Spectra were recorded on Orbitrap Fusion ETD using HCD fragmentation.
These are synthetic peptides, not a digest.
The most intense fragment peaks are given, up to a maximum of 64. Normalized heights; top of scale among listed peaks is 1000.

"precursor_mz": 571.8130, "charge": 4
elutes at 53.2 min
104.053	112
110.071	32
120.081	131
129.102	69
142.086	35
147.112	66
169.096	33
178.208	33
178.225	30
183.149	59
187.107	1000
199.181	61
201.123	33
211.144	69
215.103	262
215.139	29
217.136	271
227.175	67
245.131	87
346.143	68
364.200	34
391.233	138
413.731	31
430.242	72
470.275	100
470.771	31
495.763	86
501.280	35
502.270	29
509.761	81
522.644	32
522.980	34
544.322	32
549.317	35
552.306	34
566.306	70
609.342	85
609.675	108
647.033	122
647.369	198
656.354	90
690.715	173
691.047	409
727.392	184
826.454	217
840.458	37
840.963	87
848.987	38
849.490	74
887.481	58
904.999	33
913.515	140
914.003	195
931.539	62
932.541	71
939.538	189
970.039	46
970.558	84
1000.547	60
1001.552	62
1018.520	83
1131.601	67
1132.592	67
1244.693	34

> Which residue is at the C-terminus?
K, lysine.

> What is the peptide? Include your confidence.
DVMLENFRNLLLVAHQPFK - 99%

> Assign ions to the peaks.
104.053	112 immonium M
110.071	32 immonium H
120.081	131 immonium F
129.102	69 y1-H2O
142.086	35 ?
147.112	66 y1
169.096	33 ?
178.208	33 ?
178.225	30 ?
183.149	59 ?
187.107	1000 a2
199.181	61 int(LL-CO)
201.123	33 ?
211.144	69 ?
215.103	262 b2
215.139	29 ?
217.136	271 int(ML-CO)
227.175	67 int(LL)
245.131	87 int(ML)
346.143	68 b3
364.200	34 y6++
391.233	138 y3
413.731	31 y7++
430.242	72 ?
470.275	100 y8++
470.771	31 y8++ 13C
495.763	86 ?
501.280	35 y4-H2O
502.270	29 y4-NH3
509.761	81 ?
522.644	32 ?
522.980	34 ?
544.322	32 ?
549.317	35 ?
552.306	34 ?
566.306	70 ?
609.342	85 y15+++
609.675	108 y15+++ 13C
647.033	122 y16+++
647.369	198 y16+++ 13C
656.354	90 y5
690.715	173 y17+++
691.047	409 y17+++ 13C
727.392	184 y6
826.454	217 y7
840.458	37 y14-NH3++
840.963	87 ?
848.987	38 y14++
849.490	74 y14++ 13C
887.481	58 ?
904.999	33 y15-NH3++
913.515	140 y15++
914.003	195 y15++ 13C
931.539	62 ?
932.541	71 ?
939.538	189 y8
970.039	46 y16++
970.558	84 ?
1000.547	60 ?
1001.552	62 ?
1018.520	83 ?
1131.601	67 ?
1132.592	67 ?
1244.693	34 ?

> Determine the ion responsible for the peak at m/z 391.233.
The ion y3 accounts for m/z 391.233: the last 3 residues (PFK), charge 1+.

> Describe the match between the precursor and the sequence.
The theoretical m/z is 571.8122, which gives an error of +1.4 ppm.

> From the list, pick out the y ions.
y1, y3, y5, y6, y7, y8, y14, y15, y16 and y17.

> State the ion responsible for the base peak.
mz=187.107; ion=a2; description=the first 2 residues (DV), charge 1+, minus CO